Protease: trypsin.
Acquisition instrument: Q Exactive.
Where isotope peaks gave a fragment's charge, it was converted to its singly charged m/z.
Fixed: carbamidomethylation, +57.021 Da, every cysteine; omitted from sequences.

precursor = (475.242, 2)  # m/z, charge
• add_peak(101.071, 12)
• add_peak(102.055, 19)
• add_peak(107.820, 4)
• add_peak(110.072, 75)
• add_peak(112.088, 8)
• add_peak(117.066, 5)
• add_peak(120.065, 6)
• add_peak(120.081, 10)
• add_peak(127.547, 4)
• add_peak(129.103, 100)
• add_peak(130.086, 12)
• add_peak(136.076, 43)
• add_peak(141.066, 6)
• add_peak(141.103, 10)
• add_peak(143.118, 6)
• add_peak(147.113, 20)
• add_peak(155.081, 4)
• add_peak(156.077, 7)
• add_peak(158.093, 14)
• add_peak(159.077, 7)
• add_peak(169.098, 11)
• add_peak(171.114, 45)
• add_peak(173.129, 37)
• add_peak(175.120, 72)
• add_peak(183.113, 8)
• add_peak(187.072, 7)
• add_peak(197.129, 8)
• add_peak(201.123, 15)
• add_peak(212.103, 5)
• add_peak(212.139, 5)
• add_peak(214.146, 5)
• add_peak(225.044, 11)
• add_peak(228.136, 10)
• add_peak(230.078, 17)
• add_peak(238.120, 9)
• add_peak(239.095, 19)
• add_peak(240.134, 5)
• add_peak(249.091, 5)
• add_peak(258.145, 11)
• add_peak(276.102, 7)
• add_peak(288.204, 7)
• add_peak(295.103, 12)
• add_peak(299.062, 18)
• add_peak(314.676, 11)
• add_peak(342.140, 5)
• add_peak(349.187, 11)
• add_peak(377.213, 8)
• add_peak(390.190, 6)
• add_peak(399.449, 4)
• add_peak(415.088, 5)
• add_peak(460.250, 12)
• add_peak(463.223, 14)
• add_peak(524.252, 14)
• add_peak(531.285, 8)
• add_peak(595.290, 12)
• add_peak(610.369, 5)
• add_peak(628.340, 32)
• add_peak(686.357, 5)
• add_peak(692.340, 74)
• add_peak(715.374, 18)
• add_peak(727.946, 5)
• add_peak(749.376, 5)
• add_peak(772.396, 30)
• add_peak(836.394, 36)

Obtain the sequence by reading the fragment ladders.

The precursor sits at m/z 475.242 with charge 2+, so the neutral mass is 948.469 Da.

The y-ion series, read from the C-terminus, with a start of 19.018 (water plus a proton):
y1 175.120: +156.102 = R
y3 377.213: +202.093 = a gap consistent with A + M, or T + T
y4 524.252: +147.039 = M(+15.99)
y5 595.290: +71.038 = A
y6 692.340: +97.050 = P
y8 836.394: +144.054 = a gap consistent with G + S
Mass difference, last y ion to MH+: 113.08 = L/I

Starting from a proton (1.007), the b series reads from the N-terminus:
b2 171.114: +170.107 = a gap consistent with A + V, or G + L/I
b3 258.145: +87.031 = S

Given the precursor mass, the b ion at 171.114 and the y ion at 836.394 break bonds that are 57.02 apart: G

So far the sequence reads LGSPAM[Oxidation][202.093]R, with masses in place of the unread parts. I and L are not distinguished.

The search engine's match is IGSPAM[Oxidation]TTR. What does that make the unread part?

202.093: TT, 202.095 by calculation
Its calculated mass is 948.470 Da, and the precursor gives 948.469.

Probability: 0.99
Fragment matches: y6 at 692.340 | y1 at 175.120 | b2 at 171.114 | y8 at 836.394 | y6-CH4SO at 628.340 | y8-CH4SO at 772.396 | y7-CH4SO at 715.374 | y1-NH3 at 158.093 | y4 at 524.252 | y4-CH4SO at 460.250 | y5 at 595.290 | b3 at 258.145 | y3 at 377.213 | R-NH3 immonium at 112.088 | a2 at 143.118 | y7(2+) at 390.190 | b3-H2O at 240.134